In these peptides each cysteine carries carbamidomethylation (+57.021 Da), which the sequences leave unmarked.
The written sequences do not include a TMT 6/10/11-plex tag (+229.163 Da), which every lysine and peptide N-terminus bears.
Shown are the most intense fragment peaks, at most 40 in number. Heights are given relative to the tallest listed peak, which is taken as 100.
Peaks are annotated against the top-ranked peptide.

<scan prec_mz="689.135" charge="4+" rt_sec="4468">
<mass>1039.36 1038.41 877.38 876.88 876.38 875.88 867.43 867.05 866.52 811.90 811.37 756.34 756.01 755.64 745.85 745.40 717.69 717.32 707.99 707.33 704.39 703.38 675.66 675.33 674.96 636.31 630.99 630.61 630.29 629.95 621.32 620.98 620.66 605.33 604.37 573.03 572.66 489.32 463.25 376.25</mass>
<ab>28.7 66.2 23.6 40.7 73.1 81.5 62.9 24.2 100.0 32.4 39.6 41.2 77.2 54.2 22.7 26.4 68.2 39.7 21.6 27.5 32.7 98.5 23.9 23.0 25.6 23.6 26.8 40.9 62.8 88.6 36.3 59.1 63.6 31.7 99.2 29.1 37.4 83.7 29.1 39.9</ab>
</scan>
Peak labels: 376.25 y1, 489.32 y2, 604.37 y3, 703.38 y4, 866.52 y5, 745.40 y8^2+, 572.66 y10^3+, 636.31 b3, 707.33 b4, 1038.41 b7, 811.37 b10^2+, 875.88 b11^2+, 630.29 b12^3+, 717.69 b14^3+, 756.01 b15^3+, 867.05 b11-H2O^2+, 605.33 y3 iso1, 704.39 y4 iso1, 1039.36 b7 iso1
Interpretation: FMQASEDLLKEHYVDLK
P(correct): 99%
Intensity explained: 55%; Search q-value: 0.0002; Residues whose order the peaks leave open: F1-Q3, S5-D7

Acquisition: Organisms in this study: Homo sapiens and Bos taurus. Conditions of this sample: strain: HEK293T; material: cultured cells; extract: tryptic peptides, high-pH reversed-phase fraction; fraction: 14. Enzymatic digestion was performed using trypsin. Which instrument and fragmentation? Orbitrap Fusion Lumos and CID. Fragment tolerance: 0.5 m/z.